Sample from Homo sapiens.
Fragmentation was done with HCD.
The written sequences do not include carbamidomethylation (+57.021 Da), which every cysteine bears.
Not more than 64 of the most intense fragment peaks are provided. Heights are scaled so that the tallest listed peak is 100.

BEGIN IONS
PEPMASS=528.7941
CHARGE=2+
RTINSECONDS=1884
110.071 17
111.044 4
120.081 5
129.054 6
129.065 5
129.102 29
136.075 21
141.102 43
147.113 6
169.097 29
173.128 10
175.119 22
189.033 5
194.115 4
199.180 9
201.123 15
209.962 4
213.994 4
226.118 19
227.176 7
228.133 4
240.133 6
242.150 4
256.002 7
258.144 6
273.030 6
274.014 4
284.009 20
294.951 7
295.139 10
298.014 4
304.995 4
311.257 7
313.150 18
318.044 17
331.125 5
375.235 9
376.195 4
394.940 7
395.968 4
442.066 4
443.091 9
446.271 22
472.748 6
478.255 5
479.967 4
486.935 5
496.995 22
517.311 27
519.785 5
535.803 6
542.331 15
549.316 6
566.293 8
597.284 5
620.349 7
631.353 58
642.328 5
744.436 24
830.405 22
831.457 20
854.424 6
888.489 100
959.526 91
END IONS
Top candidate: APGSLNAASLR 98%
Elemental formula: C44H77N15O15
Calculated monoisotopic mass: 1055.5724 Da
Intensity explained: 47%
Bond coverage: 8 of 10
Protein's organism: Homo sapiens
Marked peaks:
a2	141.10
b2	169.10
int(SL-CO)	173.13
y1	175.12
int(SL)	201.12
b3	226.12
int(LN)	228.13
int(GSL-H2O)	240.13
int(GSL)	258.14
b4-H2O	295.14
b4	313.15
y3	375.24
y4	446.27
y5	517.31
p-H2O^2	519.79
y6	631.35
y7	744.44
y9	888.49